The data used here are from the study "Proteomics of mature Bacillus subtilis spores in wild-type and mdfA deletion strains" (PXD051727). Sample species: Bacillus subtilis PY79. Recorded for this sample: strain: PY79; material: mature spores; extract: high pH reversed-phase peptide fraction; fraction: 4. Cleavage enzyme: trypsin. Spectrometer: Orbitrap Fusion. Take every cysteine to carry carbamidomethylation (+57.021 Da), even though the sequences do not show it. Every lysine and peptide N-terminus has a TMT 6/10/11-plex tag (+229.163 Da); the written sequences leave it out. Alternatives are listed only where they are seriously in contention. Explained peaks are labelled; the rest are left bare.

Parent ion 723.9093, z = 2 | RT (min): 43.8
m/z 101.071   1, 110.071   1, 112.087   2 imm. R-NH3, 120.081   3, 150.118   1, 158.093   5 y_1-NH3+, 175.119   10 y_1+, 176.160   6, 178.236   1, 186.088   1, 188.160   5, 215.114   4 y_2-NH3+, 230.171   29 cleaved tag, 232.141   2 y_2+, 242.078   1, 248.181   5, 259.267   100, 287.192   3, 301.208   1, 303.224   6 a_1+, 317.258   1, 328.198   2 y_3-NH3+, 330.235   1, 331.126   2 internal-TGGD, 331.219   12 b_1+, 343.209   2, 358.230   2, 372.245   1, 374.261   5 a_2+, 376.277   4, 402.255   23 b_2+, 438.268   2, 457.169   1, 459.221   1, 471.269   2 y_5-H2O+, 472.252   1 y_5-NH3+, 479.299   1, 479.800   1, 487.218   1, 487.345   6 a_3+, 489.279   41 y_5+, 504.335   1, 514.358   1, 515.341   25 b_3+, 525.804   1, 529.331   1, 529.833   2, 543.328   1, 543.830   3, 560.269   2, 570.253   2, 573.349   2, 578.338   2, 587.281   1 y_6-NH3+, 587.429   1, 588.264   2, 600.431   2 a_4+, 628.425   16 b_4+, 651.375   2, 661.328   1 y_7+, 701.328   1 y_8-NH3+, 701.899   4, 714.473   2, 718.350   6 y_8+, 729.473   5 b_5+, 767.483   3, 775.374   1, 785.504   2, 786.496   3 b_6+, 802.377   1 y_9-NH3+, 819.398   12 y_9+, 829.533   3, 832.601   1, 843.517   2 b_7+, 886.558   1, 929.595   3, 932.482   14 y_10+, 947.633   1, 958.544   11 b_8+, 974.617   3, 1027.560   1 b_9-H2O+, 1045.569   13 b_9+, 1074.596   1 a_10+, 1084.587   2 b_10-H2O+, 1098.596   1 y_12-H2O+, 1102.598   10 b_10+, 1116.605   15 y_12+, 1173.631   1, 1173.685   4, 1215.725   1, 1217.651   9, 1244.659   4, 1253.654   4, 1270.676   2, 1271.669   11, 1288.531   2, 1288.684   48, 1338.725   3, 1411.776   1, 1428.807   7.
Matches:
  TAIITGGDSGIGR: high
Theoretical neutral mass: 1445.8041 Da
Cleavages seen: 12 of 12
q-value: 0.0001
Neutral mass: 1445.804 Da
Residues whose order the peaks leave open: none